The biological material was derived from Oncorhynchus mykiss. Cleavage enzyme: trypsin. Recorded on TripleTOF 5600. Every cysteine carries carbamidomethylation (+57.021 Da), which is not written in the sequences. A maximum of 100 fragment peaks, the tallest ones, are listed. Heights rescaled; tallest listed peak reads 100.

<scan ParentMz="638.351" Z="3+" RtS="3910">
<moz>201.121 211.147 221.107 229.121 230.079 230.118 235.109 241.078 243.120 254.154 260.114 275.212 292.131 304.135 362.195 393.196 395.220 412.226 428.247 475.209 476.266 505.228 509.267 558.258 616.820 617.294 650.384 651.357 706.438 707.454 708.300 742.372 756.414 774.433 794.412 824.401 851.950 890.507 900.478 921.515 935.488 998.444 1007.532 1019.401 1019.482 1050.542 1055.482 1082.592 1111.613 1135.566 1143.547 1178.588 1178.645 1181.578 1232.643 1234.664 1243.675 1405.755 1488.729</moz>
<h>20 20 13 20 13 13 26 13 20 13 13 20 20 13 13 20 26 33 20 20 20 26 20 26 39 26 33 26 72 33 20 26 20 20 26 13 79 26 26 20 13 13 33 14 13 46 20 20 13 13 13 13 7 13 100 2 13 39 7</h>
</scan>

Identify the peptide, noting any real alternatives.
IPPTVNLQEFEEQIKK
Confidence in the match: firm

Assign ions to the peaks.
211.15: b2; 275.21: y2; 428.25: TVNL internal; 509.27: PPTVN internal; 756.41: y6-H2O; 774.43: y6; 794.41: y13-H2O 2+; 851.95: y14 2+; 900.48: y15 2+; 921.52: y7; 1050.54: y8; 1178.59: y9; 1405.76: y11

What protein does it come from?
N-acyl-aliphatic-L-amino acid amidohydrolase (GSONMT00046542001, A0A060X302), residues 288 to 303; it is shared, with other genes numbering 1.

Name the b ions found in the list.
b2.